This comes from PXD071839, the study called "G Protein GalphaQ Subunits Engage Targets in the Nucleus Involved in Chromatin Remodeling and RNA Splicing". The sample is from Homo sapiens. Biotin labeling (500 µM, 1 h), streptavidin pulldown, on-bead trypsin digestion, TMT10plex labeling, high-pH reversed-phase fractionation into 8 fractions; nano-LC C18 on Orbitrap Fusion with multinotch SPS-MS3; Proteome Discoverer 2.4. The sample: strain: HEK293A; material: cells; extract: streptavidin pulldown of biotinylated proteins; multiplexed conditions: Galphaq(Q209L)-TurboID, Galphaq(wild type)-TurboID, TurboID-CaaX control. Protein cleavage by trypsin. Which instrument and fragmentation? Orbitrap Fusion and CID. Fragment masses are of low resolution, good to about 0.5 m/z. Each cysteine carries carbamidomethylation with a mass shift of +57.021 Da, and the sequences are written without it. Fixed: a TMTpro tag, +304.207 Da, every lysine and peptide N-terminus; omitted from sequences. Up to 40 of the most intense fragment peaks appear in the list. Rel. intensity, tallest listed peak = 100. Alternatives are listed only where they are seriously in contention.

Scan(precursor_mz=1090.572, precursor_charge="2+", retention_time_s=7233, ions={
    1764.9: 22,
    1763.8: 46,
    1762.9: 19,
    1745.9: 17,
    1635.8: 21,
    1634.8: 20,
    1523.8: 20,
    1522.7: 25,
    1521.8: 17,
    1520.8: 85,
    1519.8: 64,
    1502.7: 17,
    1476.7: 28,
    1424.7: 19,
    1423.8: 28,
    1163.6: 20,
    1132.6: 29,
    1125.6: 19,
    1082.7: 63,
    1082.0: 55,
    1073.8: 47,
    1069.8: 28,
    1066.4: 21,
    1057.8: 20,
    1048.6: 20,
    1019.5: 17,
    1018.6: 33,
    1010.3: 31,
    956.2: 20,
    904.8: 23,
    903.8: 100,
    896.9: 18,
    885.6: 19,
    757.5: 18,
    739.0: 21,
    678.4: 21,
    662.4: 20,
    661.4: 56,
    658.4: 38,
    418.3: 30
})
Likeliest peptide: IQDNNENYQVGLAELR
Conf.: very high, 99%
Competing matches: none
Modifications: only the fixed ones | Formula: C87[13C]7H151N25[15N]2O32 | Monoisotopic mass: 2179.1194 Da | Explained intensity: 53% | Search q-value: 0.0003 | Protein match: RB1-inducible coiled-coil protein 1 (RB1CC1, Q8TDY2) | Location: 1111-1126
Annotated peaks:
658.4	y(6)
757.5	y(7)
885.6	y(8)
1048.6	y(9)
1519.8	y(13)
1634.8	y(14)
1762.9	y(15)
418.3	b(1)
661.4	b(3)
1018.6	b(6)
1132.6	b(7)
1423.8	b(9)
1522.7	b(10)
1763.8	b(13)
1502.7	y(13)-NH3
1745.9	b(13)-H2O
1082.0	parent-H2O^2
662.4	b(3) M+1
1019.5	b(6) M+1
1424.7	b(9) M+1
1523.8	b(10) M+1
1635.8	y(14) M+1
1764.9	b(13) M+1